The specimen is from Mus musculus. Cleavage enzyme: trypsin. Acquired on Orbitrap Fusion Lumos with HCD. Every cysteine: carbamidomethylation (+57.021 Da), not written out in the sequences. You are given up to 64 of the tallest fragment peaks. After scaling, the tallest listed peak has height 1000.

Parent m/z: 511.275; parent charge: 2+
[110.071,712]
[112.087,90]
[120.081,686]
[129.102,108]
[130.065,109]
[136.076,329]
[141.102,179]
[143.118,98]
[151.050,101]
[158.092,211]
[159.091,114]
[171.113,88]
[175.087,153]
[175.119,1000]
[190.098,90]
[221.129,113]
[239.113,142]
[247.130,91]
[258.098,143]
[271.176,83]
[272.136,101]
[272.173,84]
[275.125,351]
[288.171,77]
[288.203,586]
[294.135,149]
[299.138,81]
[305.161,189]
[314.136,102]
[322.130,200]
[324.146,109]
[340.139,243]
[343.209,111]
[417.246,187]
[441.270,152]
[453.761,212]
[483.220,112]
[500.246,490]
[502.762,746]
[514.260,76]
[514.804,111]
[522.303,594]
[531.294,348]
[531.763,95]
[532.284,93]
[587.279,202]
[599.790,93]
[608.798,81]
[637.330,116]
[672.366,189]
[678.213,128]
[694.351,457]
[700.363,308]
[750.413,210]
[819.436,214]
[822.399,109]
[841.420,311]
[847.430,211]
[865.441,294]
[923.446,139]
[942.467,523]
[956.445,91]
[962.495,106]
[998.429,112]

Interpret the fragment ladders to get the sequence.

The neutral mass of the precursor (m/z 511.275, 2+) is 1020.535 Da.

Stepping through the y ions from the C-terminus, beginning from water plus a proton (19.018):
y1 175.119: +156.101 = R
y 522.303: +347.184 = residues left unassigned
y 637.330: +115.027 = D
y 750.413: +113.083 = L/I
y 865.441: +115.028 = D
Remaining mass between the last y ion and MH+: 156.10 = R

Here is the b series, read from the N-terminus and starting from a proton (1.007):
b2 272.136: +271.129 = a mass that would fit D + R
b4 500.246: +228.110 = a mass that would fit D + L/I, or E + V, or M + P
b5 587.279: +87.033 = S
b6 700.363: +113.084 = L/I
b7 847.430: +147.067 = F
MH+ less water exceeds the last b ion by 156.10, corresponding to R

RDLDSIFR matches; calculated mass 1020.535 Da. Caveat: nothing in these steps tells L from I.

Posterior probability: 99%
Fragment assignments: y1 175.119 | parent-NH3^2+ 502.762 | Imm-F 120.081 | y4 522.303 | b4 500.246 | b6 700.363 | y7 865.441 | a7 819.436 | y1-NH3 158.092 | b7 847.430 | y6 750.413 | b5 587.279 | a6 672.366 | y2-NH3 305.161 | y5 637.330 | b4-NH3 483.220 | b2 272.136 | Imm-R-NH3 112.087